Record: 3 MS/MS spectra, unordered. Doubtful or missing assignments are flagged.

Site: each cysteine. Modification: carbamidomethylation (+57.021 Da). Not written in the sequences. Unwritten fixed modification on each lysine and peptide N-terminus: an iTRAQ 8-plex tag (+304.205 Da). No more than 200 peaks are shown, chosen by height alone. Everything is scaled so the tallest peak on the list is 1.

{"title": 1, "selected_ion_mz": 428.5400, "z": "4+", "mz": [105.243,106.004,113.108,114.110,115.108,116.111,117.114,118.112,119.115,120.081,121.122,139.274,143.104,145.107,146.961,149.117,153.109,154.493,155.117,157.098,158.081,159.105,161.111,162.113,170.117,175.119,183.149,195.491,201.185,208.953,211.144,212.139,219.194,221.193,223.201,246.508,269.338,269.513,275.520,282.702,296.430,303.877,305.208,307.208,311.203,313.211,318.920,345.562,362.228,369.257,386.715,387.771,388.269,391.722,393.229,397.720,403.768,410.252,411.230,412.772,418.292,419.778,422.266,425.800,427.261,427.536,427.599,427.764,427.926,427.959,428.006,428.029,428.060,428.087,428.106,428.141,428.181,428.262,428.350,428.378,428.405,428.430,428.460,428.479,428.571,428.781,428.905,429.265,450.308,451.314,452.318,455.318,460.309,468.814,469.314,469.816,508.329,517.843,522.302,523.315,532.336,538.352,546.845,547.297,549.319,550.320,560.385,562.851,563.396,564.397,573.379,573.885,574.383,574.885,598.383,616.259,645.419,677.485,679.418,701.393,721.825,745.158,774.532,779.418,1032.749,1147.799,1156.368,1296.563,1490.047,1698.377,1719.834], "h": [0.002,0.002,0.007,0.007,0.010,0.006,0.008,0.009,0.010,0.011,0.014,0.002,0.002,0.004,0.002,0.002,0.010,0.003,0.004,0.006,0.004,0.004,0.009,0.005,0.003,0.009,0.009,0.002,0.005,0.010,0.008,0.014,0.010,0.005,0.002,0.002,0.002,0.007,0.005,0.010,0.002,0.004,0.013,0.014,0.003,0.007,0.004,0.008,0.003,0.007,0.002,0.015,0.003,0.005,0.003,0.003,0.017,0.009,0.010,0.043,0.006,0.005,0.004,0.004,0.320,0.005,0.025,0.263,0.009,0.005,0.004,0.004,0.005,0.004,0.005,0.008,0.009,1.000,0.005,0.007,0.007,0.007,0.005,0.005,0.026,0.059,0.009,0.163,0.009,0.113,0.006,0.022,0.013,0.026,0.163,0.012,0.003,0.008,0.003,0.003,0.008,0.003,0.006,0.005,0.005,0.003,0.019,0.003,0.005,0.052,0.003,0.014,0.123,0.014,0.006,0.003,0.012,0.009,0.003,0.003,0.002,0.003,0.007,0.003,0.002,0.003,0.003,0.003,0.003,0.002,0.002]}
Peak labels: 451.31 -> y1 +K | 564.40 -> y2 +I | 282.70 -> y2 2+ | 677.49 -> y3 +L | 774.53 -> y4 +P | 387.77 -> y4 2+ | 369.26 -> b1 2+ +K | 412.77 -> b2 2+ +S | 469.31 -> b3 2+ +L | 517.84 -> b4 2+ +P | 574.38 -> b5 2+ +L | 403.77 -> b2-H2O 2+ | 460.31 -> b3-H2O 2+ | 183.15 -> int(LP-CO) | 211.14 -> int(LP) | 305.21 -> whole tag | 113.11 -> reporter | 114.11 -> reporter | 115.11 -> reporter | 116.11 -> reporter | 117.11 -> reporter | 118.11 -> reporter | 119.12 -> reporter | 121.12 -> reporter | 388.27 -> y4 2+ 13C | 452.32 -> y1 13C | 469.82 -> b3 2+ 13C | 574.89 -> b5 2+ 13C
Sequence: KSLPLIK 0.85
PTMs: only the fixed ones
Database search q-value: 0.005
Protein match: Tic22-like protein (PTTT1_LOCUS9212, A0A8J9T7E1)
Organism: Phaeodactylum tricornutum
Precursor neutral mass: 1710.131 Da
Order taken from the database: none

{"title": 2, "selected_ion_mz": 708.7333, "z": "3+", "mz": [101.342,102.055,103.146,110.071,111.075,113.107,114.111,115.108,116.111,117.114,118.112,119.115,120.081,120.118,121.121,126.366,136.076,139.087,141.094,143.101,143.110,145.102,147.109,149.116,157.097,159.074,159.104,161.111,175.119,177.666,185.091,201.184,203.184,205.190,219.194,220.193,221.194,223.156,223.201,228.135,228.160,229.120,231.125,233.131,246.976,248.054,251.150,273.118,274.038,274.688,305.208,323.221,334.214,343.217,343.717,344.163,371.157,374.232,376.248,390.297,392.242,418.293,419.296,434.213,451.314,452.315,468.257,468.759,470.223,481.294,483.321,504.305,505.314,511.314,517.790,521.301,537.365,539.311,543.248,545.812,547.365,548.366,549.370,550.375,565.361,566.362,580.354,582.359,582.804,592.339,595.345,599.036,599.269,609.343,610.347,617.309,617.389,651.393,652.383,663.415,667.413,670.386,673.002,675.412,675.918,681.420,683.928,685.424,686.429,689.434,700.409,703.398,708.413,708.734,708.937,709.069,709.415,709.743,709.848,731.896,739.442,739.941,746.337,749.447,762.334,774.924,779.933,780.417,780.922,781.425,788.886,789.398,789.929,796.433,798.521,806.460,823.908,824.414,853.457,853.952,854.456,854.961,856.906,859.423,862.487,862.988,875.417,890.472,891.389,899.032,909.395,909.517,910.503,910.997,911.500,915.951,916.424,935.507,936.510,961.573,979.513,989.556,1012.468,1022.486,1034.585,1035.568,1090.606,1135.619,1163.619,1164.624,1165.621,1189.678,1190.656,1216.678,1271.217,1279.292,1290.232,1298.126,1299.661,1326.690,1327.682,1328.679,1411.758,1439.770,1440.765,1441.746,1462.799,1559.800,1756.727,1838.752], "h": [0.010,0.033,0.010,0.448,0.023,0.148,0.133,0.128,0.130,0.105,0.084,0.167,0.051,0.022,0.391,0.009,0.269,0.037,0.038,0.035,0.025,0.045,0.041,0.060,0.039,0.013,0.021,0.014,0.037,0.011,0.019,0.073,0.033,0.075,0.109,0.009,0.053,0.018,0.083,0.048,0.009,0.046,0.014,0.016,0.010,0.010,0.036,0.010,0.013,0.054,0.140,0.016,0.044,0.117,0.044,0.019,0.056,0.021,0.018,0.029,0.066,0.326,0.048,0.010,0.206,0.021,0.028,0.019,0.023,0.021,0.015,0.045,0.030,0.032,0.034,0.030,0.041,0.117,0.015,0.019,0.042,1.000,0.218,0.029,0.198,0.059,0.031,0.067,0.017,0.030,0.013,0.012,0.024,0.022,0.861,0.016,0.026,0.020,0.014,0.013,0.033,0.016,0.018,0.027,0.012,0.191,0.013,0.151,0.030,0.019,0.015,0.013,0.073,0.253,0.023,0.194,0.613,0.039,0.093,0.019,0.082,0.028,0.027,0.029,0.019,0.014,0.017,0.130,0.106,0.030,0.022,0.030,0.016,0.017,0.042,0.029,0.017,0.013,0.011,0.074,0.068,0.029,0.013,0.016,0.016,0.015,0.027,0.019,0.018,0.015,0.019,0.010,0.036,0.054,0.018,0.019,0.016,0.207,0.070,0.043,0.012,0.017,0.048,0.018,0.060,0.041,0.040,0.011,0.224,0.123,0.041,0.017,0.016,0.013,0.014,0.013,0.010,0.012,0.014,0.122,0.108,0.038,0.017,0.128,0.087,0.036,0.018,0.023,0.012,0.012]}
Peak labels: nothing assigned
Sequence: unknown
Precursor neutral mass: 2123.178 Da

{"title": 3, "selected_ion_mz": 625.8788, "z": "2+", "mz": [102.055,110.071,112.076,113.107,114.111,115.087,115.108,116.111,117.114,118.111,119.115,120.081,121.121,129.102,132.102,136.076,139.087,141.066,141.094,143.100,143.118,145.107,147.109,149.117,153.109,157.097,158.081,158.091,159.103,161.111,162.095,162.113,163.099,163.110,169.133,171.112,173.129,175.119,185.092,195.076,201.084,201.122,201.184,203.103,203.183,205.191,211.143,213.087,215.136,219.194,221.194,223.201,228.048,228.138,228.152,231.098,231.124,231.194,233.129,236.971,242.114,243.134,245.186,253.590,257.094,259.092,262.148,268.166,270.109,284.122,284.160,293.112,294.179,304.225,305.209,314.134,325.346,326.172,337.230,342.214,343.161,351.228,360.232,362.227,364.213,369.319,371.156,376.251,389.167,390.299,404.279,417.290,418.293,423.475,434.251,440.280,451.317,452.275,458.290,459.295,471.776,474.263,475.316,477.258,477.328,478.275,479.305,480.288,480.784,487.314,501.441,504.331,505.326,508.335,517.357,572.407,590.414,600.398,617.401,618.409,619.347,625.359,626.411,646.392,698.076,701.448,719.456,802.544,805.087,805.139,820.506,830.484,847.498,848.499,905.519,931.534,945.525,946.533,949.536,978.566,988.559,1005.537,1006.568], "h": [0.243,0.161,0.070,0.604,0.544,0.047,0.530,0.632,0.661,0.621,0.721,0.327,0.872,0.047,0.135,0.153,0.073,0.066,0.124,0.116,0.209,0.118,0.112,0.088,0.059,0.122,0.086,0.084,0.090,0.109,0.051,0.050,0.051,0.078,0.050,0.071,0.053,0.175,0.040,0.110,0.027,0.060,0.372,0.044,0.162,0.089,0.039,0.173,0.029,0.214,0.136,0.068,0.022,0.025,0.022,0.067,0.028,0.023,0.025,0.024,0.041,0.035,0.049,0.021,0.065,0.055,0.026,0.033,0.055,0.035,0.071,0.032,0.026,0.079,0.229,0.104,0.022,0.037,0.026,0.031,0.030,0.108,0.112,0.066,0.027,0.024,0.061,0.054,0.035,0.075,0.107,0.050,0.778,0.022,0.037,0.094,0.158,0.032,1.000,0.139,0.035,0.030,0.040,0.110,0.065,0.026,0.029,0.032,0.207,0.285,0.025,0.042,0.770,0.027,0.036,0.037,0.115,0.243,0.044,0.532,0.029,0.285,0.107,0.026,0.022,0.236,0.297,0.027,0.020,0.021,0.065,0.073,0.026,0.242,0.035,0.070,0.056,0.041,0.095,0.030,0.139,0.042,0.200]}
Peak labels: 132.10 -> y1 +L | 245.19 -> y2 +I | 418.29 -> b1 +L | 505.33 -> b2 +S | 618.41 -> b3 +I | 719.46 -> b4 +T | 848.50 -> b5 +E | 1006.57 -> b7 +TG | 487.31 -> b2-H2O | 600.40 -> b3-H2O | 701.45 -> b4-H2O | 830.48 -> b5-H2O | 931.53 -> b6-H2O | 988.56 -> b7-H2O | 390.30 -> a1 | 477.33 -> a2 | 590.41 -> a3 | 820.51 -> a5 | 978.57 -> a7 | 389.17 -> int(TETG) | 102.06 -> immonium E | 305.21 -> whole tag | 113.11 -> reporter | 114.11 -> reporter | 115.11 -> reporter | 116.11 -> reporter | 117.11 -> reporter | 118.11 -> reporter | 119.12 -> reporter | 121.12 -> reporter
Sequence: LSITETGIL 0.98
PTMs: only the fixed ones
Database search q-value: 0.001
Protein match: PPIase cyclophilin-type domain-containing protein (PTTT1_LOCUS19747, A0A8J9TKJ6)
Organism: Phaeodactylum tricornutum
Precursor neutral mass: 1249.743 Da
Order taken from the database: T6-G7

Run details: The sample is from Phaeodactylum tricornutum. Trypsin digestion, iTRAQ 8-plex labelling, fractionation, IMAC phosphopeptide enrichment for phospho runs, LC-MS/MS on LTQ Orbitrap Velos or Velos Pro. Enzyme: trypsin. Recorded on LTQ Orbitrap Velos.